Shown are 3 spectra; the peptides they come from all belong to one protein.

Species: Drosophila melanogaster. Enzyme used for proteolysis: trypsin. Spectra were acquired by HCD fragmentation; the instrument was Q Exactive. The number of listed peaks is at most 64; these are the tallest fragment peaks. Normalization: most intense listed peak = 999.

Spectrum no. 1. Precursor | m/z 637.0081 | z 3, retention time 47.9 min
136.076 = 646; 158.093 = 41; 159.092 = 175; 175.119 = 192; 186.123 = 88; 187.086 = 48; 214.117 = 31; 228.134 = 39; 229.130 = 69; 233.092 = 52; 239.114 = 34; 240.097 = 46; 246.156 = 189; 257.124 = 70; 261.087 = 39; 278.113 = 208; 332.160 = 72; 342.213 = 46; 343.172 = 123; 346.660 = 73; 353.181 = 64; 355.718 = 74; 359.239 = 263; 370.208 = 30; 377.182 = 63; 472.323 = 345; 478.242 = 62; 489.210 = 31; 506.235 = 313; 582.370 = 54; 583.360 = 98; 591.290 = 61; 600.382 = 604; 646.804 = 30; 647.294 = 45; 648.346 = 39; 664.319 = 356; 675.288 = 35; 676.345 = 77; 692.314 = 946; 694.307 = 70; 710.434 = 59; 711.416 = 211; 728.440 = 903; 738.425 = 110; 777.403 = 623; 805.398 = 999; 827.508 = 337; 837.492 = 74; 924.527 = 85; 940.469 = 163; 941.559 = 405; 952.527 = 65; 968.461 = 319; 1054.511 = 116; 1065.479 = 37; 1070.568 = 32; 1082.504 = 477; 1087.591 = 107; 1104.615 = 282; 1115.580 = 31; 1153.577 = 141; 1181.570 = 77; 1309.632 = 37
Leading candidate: RGEYWIYNVQQILAR (confident, 99%)
Labelled peaks:
136.076	imm(Y)
158.093	y1-NH3+
159.092	imm(W)
175.119	y1+
186.123	int NV-CO
214.117	int NV
228.134	int VQ
229.130	y2-NH3+
246.156	y2+
257.124	int QQ
278.113	int YN
342.213	y3-NH3+
343.172	b3+
346.660	b5++
359.239	y3+
370.208	int QQI
377.182	int YNV
472.323	y4+
478.242	a4+
489.210	b4-NH3+
506.235	b4+
583.360	y5-NH3+
591.290	b9++
600.382	y5+
646.804	b10-NH3++
664.319	a5+
675.288	b5-NH3+
692.314	b5+
711.416	y6-NH3+
728.440	y6+
777.403	a6+
805.398	b6+
827.508	y7+
924.527	y8-NH3+
940.469	a7+
941.559	y8+
968.461	b7+
1054.511	a8+
1065.479	b8-NH3+
1082.504	b8+
1087.591	y9-NH3+
1104.615	y9+
1153.577	a9+
1181.570	b9+
1309.632	b10+

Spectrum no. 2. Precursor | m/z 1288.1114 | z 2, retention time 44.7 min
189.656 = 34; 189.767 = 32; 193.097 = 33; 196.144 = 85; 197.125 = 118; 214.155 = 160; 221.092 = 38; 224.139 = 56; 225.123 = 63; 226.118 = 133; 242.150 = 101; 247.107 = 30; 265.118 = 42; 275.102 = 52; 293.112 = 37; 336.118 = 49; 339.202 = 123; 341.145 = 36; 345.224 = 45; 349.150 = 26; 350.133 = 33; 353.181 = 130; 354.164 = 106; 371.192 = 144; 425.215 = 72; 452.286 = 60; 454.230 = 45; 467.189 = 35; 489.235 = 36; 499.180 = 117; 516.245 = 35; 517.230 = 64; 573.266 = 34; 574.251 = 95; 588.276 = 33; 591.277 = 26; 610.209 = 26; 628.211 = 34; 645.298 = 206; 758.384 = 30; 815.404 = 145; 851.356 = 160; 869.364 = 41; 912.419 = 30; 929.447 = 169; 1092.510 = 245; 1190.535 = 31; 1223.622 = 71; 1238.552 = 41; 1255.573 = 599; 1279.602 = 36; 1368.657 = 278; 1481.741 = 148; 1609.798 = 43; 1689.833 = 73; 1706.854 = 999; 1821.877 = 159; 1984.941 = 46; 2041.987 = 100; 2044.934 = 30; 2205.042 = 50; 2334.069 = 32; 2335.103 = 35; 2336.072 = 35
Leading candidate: QIEYGYDPQLIYYNGIGYSYR (confident, 99%)
Labelled peaks:
193.097	int YG-CO
214.155	a2+
221.092	int YG
224.139	b2-H2O+
225.123	b2-NH3+
226.118	int PQ
242.150	b2+
265.118	int EY-CO
275.102	int EY-H2O
293.112	int EY
336.118	int GYD
339.202	int PQL
341.145	int DPQ
350.133	int EYG
353.181	b3-H2O+
354.164	b3-NH3+
371.192	b3+
425.215	y3+
452.286	int PQLI
454.230	int DPQL
499.180	int YGYD
516.245	b4-H2O+
517.230	b4-NH3+
573.266	b5-H2O+
574.251	b5-NH3+
588.276	y4+
591.277	b5+
645.298	y5+
758.384	y6+
815.404	y7+
851.356	b7-H2O+
869.364	b7+
912.419	y8-NH3+
929.447	y8+
1092.510	y9+
1190.535	b10-NH3+
1238.552	y10-NH3+
1255.573	y10+
1279.602	precursor-NH3++
1368.657	y11+
1481.741	y12+
1609.798	y13+
1689.833	y14-NH3+
1706.854	y14+
1821.877	y15+
1984.941	y16+
2205.042	y18+
2334.069	y19+

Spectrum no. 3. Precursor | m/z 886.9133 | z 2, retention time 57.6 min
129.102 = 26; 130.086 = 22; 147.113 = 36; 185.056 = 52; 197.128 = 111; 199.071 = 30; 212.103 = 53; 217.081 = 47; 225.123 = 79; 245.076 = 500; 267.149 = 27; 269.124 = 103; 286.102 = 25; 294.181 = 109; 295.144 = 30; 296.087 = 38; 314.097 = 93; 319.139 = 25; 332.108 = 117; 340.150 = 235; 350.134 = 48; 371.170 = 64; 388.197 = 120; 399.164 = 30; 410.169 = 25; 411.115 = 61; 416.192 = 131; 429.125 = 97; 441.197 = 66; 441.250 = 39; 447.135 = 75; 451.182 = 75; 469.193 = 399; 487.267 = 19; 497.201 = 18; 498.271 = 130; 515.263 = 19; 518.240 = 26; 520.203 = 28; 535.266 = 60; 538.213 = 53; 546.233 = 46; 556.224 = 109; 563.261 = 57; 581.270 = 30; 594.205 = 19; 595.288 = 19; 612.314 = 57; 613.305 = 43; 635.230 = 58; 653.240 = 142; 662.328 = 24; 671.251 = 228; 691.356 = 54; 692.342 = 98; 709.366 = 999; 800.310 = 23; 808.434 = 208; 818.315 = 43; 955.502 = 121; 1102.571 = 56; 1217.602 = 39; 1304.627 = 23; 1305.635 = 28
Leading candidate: (pyro)-QIDESDFFVPNGFFK (confident, 99%)
Labelled peaks:
129.102	y1-H2O+
130.086	y1-NH3+
147.113	y1+
197.128	a2+
199.071	int ES-H2O
212.103	int PN
217.081	int ES
225.123	b2+
245.076	int DE
267.149	int FF-CO
269.124	int PNG
294.181	y2+
295.144	int FF
314.097	int DES-H2O
319.139	int NGF
332.108	int DES
340.150	b3+
350.134	int SDF
410.169	int DFF
416.192	int PNGF
441.197	a4+
441.250	y3+
447.135	int DESD
451.182	b4-H2O+
469.193	b4+
497.201	int SDFF
498.271	y4+
538.213	b5-H2O+
556.224	b5+
563.261	int PNGFF
595.288	y5-NH3+
612.314	y5+
653.240	b6-H2O+
671.251	b6+
692.342	y6-NH3+
709.366	y6+
800.310	b7-H2O+
808.434	y7+
818.315	b7+
955.502	y8+
1102.571	y9+
1217.602	y10+
1304.627	y11+
1305.635	y11+ M+1

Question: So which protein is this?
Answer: Larval serum protein 1 gamma chain (Lsp1gamma, P11997).

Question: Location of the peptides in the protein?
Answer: RGEYWIYNVQQILAR (317-331), QIEYGYDPQLIYYNGIGYSYR (352-372), QIDESDFFVPNGFFK (728-742).

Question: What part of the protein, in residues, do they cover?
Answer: Sequence coverage is 7% (51 of 772 residues).